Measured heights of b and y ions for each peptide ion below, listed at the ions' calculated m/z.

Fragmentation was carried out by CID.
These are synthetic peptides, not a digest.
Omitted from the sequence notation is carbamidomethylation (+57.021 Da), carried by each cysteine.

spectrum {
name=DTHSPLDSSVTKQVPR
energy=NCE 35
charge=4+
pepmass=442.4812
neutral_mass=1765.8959
Ion m/z  rel. int.  ion
175.119  2  y1
217.082  1  b2
243.485  1  y6+++
250.153  2  y4++
269.616  7  b5++
272.172  12  y2
276.508  1  y7+++
305.519  1  y8+++
314.200  2  y5++
326.158  33  b6++
334.529  16  y9+++
354.141  2  b3
364.724  17  y6++
371.240  5  y3
372.872  7  y10+++
383.672  31  b7++
410.566  2  y11+++
414.259  42  y7++
423.542  10  b12+++
427.188  12  b8++
457.775  30  y8++
466.228  4  b13+++
470.704  5  b9++
471.928  4  y13+++
499.299  5  y4
501.291  68  y9++
517.614  4  y14+++
520.238  4  b10++
531.602  2  b15+++
538.226  6  b5
551.297  2  y15+++
558.804  100  y10++
570.762  5  b11++
615.346  6  y11++
634.810  2  b12++
651.310  7  b6
698.839  10  b13++
766.337  5  b7
}

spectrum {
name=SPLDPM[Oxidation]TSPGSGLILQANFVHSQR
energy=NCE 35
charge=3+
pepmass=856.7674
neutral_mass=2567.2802
Ion m/z  rel. int.  ion
298.176  4  b3
390.210  5  y3
413.203  24  b4
444.228  1  y7++
527.268  8  y4
543.776  1  y9++
626.337  4  y5
657.291  3  b6
713.402  6  y12++
741.912  3  y13++
758.339  5  b7
773.405  4  y6
785.428  2  y14++
813.939  3  y15++
845.371  12  b8
862.466  6  y16++
887.448  5  y7
905.982  12  y17++
942.424  1  b9
956.505  6  y18++
958.485  10  y8
999.445  2  b10
1030.023  2  y19++
1078.549  100  y20++
1086.477  8  b11
1090.046  6  b21++
1136.063  19  y21++
1143.499  3  b12
1192.605  3  y22++
1197.592  3  b23++
1199.628  5  y10
1256.583  3  b13
1312.712  2  y11
1369.667  2  b14
}

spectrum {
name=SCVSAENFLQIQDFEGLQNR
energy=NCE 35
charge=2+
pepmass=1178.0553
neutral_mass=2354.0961
Ion m/z  rel. int.  ion
417.220  18  y3
505.208  2  b5
530.305  6  y4
587.326  48  y5
634.250  5  b6
716.369  29  y6
730.878  5  y12++
748.293  5  b7
804.412  2  y13++
861.434  3  y14++
863.437  37  y7
895.361  14  b8
925.955  1  y15++
961.474  6  y16++
978.464  60  y8
1004.990  4  y17++
1008.445  18  b9
1054.524  7  y18++
1106.522  100  y9
1134.539  4  y19++
1136.504  24  b10
1219.607  72  y10
1249.588  36  b11
1347.665  63  y11
1377.647  17  b12
1460.749  38  y12
1492.674  13  b13
1607.818  14  y13
1639.742  9  b14
1721.861  16  y14
1768.785  15  b15
1825.806  2  b16
1850.903  6  y15
1921.940  8  y16
1938.890  9  b17
}

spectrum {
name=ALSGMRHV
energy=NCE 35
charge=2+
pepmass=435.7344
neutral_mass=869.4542
Ion m/z  rel. int.  ion
185.128  20  b2
255.145  4  y2
271.647  1  y4++
272.160  10  b3
300.158  4  y5++
329.182  2  b4
343.674  100  y6++
377.195  37  b7++
400.216  21  y7++
411.246  8  y3
460.222  2  b5
542.287  9  y4
599.308  19  y5
616.324  6  b6
686.340  96  y6
753.382  9  b7
}

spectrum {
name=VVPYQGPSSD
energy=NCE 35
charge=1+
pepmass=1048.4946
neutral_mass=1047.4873
Ion m/z  rel. int.  ion
462.183  2  y5
587.319  2  b5
590.242  5  y6
644.340  3  b6
850.358  100  y8
915.457  6  b9
}